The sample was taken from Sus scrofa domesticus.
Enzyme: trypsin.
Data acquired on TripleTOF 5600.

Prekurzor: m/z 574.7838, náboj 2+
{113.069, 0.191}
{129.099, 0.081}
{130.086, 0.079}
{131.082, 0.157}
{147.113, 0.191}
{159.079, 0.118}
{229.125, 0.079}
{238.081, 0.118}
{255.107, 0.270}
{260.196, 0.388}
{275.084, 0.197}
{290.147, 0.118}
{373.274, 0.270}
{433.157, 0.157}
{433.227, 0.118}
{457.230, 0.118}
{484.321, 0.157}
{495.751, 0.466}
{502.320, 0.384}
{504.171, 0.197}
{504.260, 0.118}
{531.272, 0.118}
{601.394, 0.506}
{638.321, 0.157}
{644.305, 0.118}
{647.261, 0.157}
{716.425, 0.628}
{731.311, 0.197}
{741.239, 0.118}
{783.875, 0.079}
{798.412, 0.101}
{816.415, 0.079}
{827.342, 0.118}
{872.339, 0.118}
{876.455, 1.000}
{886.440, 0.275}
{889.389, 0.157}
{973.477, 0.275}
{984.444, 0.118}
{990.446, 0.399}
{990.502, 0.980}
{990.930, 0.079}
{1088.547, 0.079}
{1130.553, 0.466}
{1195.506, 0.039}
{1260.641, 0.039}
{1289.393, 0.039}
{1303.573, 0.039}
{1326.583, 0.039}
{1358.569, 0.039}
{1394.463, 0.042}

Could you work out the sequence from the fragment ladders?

With m/z 574.7838 and charge 2+, the precursor has a neutral mass of 1147.553 Da.

The y series is read from the C-terminus and starts from water plus a proton (19.018):
y1 147.113: +128.095 = K
y2 260.196: +113.083 = L/I
y3 373.274: +113.078 = L/I
y4 502.320: +129.046 = E
y5 601.394: +99.074 = V
y6 716.425: +115.031 = D
y7 876.455: +160.030 = C(+57.02)
y8 990.502: +114.047 = N
MH+ minus the last y ion: 158.06 = perhaps A + S, or G + T (order unknown)

b-ion series, N-terminus onward, starting at 1.007 (a proton):
b2 159.079: +158.072 = perhaps A + S, or G + T (order unknown)
b4 433.157: +274.078 = perhaps C(+57.02) + N (order unknown)
b6 647.261: +214.104 = perhaps D + V (order unknown)
b8 889.389: +242.128 = perhaps E + L/I, or K + N (order unknown)
The gap from the last b ion to the whole peptide (MH+, less water) is 241.16, which corresponds to perhaps K + L/I, or L/I + Q (order unknown)

The steps fix <gap 158.072>NC(cam)DVELLK, where a mass stands for residues that they leave open. I and L are not distinguished.

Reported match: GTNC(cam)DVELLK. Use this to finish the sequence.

Gap 158.072 -> GT (158.069)
The peptide's calculated mass is 1147.554 Da.

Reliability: secure
Fragment ions: [(130.086, "y1-NH3+"), (131.082, "a2+"), (147.113, "y1+"), (159.079, "b2+"), (255.107, "b3-H2O+"), (260.196, "y2+"), (275.084, "int(NC(cam))"), (373.274, "y3+"), (433.157, "b4+"), (457.230, "int(DVEL)"), (484.321, "y4-H2O+"), (495.751, "y8++"), (502.320, "y4+"), (601.394, "y5+"), (647.261, "b6+"), (716.425, "y6+"), (872.339, "b8-NH3+"), (876.455, "y7+"), (889.389, "b8+"), (973.477, "y8-NH3+"), (984.444, "b9-H2O+"), (990.502, "y8+")]